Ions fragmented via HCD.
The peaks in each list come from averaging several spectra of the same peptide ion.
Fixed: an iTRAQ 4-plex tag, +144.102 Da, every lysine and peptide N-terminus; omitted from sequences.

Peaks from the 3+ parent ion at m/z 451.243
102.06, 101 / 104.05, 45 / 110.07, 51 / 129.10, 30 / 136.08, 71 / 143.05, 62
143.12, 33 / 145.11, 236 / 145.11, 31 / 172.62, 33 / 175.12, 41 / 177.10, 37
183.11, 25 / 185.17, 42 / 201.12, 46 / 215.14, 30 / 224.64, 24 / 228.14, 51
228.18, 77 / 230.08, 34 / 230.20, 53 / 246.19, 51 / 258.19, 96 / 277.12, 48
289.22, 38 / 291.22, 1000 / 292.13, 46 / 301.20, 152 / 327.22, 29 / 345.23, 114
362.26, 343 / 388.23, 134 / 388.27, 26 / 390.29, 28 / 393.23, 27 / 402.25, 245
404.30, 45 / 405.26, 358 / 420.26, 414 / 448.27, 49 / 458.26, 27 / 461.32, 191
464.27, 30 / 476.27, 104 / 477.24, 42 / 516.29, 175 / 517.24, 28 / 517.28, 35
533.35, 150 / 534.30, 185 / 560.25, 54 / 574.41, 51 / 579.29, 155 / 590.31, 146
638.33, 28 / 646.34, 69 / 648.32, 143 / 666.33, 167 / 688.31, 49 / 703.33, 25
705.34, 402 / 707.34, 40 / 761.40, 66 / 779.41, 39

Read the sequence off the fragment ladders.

For the precursor at m/z 451.243 in charge state 3+, the neutral mass is 1350.707 Da.

The y series goes from the C-terminus, and its starting value is water plus a proton (19.018):
y1 291.22: +272.20 = K(+144.10)
y2 405.26: +114.04 = N
y3 534.30: +129.04 = E
From the end of the y ladder to the whole peptide (MH+): 817.41 = a stretch of undetermined residues

b ladder, read from the N-terminal end, beginning with a proton (1.007):
b1 258.19: +257.18 = L/I with the terminal +144.10
b2 345.23: +87.04 = S
b3 476.27: +131.04 = M
b4 590.31: +114.04 = N
b5 705.34: +115.03 = D

Across the two ladders, b 705.34 to the complement of y 534.30: 113.08 = L/I

Matched peptide: LSMNDLENK. Calculated mass: 1350.706 Da. Note that the steps do not separate L from I.

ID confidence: almost certain, 99%
Interpreted peaks: 102.06 Imm-E, 104.05 Imm-M, 145.11 intact tag, 230.08 internal ND, 230.20 a1+, 258.19 b1+, 291.22 y1+, 327.22 b2-H2O+, 345.23 b2+, 388.23 y2-NH3+, 405.26 y2+, 448.27 a3+, 458.26 b3-H2O+, 476.27 b3+, 516.29 y3-H2O+, 534.30 y3+, 590.31 b4+, 688.31 b5-NH3+, 705.34 b5+